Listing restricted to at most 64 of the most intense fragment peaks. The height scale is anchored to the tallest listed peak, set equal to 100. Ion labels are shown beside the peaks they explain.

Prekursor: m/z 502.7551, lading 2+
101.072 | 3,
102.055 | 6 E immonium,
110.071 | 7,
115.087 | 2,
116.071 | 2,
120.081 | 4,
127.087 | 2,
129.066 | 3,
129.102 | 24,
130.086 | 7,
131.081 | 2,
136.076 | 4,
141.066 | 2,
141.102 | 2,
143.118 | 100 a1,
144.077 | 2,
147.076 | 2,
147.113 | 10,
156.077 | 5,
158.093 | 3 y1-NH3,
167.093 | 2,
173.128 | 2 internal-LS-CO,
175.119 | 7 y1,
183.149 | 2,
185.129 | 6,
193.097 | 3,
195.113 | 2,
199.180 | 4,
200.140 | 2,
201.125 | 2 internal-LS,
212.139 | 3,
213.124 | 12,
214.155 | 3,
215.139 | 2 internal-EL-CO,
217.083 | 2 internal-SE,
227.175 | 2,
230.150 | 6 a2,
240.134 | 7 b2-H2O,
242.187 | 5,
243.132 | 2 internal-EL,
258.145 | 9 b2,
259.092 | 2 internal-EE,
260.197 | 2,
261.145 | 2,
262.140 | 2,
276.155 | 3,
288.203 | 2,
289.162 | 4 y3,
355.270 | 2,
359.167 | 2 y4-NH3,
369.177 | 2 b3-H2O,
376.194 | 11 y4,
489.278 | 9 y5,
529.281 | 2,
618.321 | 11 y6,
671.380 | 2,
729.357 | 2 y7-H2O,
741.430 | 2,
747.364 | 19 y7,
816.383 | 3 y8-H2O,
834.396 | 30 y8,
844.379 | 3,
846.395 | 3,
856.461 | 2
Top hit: (+57.02)-LSEELSGGR - probable, 85%
PTMs: carbamidomethylation on the N-terminus
Chemical formula: C40H69N13O17
Theoretical neutral mass: 1003.4934 Da
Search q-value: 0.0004
Measured neutral mass: 1003.496 Da
Order taken from the database: none

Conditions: The sample derives from Homo sapiens. The proteins underwent trypsin digestion. Run on Q Exactive, fragmented with HCD.